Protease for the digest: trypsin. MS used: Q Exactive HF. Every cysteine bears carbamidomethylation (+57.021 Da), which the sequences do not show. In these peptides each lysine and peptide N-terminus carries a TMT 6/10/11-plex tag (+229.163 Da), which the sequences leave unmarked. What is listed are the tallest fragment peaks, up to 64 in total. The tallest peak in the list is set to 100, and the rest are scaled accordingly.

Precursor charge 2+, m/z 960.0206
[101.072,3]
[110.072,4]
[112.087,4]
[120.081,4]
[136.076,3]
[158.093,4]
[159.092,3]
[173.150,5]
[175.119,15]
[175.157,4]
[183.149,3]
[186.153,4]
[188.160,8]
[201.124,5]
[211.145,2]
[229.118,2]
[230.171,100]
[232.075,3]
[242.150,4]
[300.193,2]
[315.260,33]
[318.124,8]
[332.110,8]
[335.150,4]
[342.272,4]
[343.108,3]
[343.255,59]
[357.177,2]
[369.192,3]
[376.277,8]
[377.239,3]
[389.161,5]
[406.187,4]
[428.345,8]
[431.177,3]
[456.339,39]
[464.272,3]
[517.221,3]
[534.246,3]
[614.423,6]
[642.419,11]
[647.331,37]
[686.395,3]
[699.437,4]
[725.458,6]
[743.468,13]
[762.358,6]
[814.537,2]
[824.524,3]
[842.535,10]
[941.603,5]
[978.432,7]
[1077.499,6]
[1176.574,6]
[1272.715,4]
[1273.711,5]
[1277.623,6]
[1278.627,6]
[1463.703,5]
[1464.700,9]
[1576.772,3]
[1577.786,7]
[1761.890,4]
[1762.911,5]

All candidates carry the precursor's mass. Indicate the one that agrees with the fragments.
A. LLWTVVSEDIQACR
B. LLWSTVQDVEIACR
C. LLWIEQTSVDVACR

Answer: A
How many b and y ions match? 19 for A, 9 for B and 9 for C.

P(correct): 99%
Annotated peaks:
175.119,y(1) +R
335.150,y(2) +C
406.187,y(3) +A
534.246,y(4) +Q
647.331,y(5) +I
762.358,y(6) +D
978.432,y(8) +SE
1077.499,y(9) +V
1176.574,y(10) +V
1277.623,y(11) +T
1463.703,y(12) +W
1576.772,y(13) +L
343.255,b(1) +L
456.339,b(2) +L
642.419,b(3) +W
743.468,b(4) +T
842.535,b(5) +V
941.603,b(6) +V
1272.715,b(9) +SED
158.093,y(1)-17
318.124,y(2)-17
389.161,y(3)-17
517.221,y(4)-17
725.458,b(4)-18
824.524,b(5)-18
315.260,a(1)
428.345,a(2)
614.423,a(3)
814.537,a(5)
201.124,TV internal
229.118,DI internal
232.075,AC internal
242.150,IQ internal
300.193,TVV internal
332.110,SED internal
357.177,DIQ internal
431.177,VSED internal
101.072,imm Q
112.087,imm R-17
159.092,imm W
230.171,cleaved tag
1273.711,b(9) isotope
1278.627,y(11) isotope
1464.700,y(12) isotope